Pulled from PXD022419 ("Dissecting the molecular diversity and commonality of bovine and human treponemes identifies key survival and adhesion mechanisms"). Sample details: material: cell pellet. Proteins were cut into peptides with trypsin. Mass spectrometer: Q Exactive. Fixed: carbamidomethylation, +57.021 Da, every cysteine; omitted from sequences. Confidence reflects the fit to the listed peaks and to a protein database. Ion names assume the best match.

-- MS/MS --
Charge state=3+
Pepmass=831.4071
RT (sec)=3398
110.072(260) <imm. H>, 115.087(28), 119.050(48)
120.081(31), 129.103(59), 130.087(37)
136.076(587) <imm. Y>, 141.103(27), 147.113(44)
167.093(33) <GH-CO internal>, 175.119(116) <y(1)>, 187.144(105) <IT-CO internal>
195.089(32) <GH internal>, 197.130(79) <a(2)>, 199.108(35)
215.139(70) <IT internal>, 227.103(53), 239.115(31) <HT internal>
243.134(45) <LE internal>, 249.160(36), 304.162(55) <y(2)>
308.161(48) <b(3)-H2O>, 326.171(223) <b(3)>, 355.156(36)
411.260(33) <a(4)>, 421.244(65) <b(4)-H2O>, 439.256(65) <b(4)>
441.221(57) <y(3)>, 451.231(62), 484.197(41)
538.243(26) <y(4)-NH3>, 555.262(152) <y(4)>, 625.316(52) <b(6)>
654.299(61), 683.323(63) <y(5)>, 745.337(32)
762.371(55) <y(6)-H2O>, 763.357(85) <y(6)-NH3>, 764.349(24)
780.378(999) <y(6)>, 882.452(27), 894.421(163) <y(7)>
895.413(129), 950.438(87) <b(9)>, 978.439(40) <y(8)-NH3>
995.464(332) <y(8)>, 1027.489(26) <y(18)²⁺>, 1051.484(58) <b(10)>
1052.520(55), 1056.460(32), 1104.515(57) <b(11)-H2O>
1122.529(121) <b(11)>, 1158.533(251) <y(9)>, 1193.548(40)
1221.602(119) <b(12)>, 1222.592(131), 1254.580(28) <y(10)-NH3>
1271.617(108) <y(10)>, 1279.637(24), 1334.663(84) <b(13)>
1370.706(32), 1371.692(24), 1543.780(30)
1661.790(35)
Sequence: [-17.0265]-QITLEGMGHTAVLYTNPQNHER, 0.99
PTMs: cyclisation to pyroglutamate on the N-terminus | Monoisotopic mass: 2491.1914 Da | Mass error: +3.2 ppm | Explained intensity: 80% | Bond coverage: 16 of 21 | Measured neutral mass: 2491.199 Da